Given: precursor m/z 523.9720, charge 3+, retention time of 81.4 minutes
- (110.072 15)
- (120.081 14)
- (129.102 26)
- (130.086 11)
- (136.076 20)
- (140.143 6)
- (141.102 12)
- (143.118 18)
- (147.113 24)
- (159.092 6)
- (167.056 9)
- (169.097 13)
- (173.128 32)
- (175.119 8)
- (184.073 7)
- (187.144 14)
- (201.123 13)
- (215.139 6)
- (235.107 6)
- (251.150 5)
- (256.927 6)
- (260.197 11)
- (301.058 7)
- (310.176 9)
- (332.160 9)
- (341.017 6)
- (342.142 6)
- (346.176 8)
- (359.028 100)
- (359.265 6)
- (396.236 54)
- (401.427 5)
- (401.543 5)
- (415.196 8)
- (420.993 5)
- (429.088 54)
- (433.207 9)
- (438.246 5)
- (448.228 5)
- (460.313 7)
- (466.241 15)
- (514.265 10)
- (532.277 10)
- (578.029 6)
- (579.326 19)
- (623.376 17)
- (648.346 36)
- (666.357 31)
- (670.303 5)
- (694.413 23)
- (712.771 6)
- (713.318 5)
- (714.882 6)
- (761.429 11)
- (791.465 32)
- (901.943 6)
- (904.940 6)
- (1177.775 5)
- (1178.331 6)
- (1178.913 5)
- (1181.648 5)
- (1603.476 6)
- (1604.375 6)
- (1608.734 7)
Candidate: SLQHLSIPAYTVLK
Posterior probability: 0.99
Competing matches: none close
Modifications: none; Calculated monoisotopic mass: 1568.8926 Da; Bonds covered: 11 of 13; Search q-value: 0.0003; Protein match: GDP-mannose transporter (A0A0F7SI83); Protein's organism: Phaffia rhodozyma; Precursor neutral mass: 1568.894 Da
Ion assignments:
110.072: immonium H
129.102: y_1-H2O
130.086: y_1-NH3
136.076: immonium Y
141.102: int(PA-CO)
147.113: y_1
169.097: int(PA)
173.128: a_2
201.123: b_2
235.107: int(AY)
251.150: int(HL)
260.197: y_2
332.160: int(PAY)
359.265: y_3
396.236: y_7 2+
433.207: int(PAYT)
438.246: a_4
448.228: b_4-H2O
460.313: y_4
466.241: b_4
532.277: int(PAYTV)
579.326: b_5
623.376: y_5
648.346: b_6-H2O
666.357: b_6
694.413: y_6
761.429: b_7-H2O
791.465: y_7

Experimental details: This sample is of Phaffia rhodozyma origin. Experimental condition: strain: CBS 6938; material: cells; time: 12 h culture; extract: K-ε-GG ubiquitin remnant peptide enrichment. Proteolysis: trypsin. Recorded with HCD fragmentation (instrument: Q Exactive HF-X).